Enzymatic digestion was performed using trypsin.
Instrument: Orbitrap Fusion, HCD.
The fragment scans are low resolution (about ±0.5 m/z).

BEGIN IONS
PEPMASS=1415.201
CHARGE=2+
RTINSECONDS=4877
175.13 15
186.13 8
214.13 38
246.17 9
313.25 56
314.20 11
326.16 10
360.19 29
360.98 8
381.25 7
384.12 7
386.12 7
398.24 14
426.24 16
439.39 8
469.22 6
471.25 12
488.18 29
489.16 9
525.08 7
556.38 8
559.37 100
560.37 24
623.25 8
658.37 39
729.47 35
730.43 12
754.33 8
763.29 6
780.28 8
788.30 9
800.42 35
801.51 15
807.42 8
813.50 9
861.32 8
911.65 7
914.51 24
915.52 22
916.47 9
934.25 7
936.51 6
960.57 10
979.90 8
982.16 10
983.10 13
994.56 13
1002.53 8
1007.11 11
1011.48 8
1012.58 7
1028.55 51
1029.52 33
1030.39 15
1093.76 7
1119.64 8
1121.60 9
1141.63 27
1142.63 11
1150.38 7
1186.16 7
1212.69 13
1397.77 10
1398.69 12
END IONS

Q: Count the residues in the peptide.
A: Residue count: 29.

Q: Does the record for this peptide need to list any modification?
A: The answer is no.

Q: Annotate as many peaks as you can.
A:
y1+ +R 175.13
y2+ +A 246.17
y3+ +N 360.19
y4+ +Q 488.18
y5+ +A 559.37
y6+ +V 658.37
y7+ +A 729.47
y8+ +A 800.42
y9+ +N 914.51
y10+ +N 1028.55
y11+ +L 1141.63
y12+ +A 1212.69
y14+ +GQ 1397.77
b2+ +VN 214.13
b3+ +V 313.25
b4+ +I 426.24
b9+ 813.50
b10+ +F 960.57
y4-NH3+ 471.25
y10-NH3+ 1011.48
a2+ 186.13
a4+ 398.24
a5+ 469.22
a6+ 556.38
y4+ 13C 489.16
y5+ 13C 560.37
y7+ 13C 730.43
y8+ 13C 801.51
y10+ 13C 1029.52
y11+ 13C 1142.63

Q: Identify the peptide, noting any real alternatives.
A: VNVIASGDGFSANAEGQALNNAAVAQNAR, near certain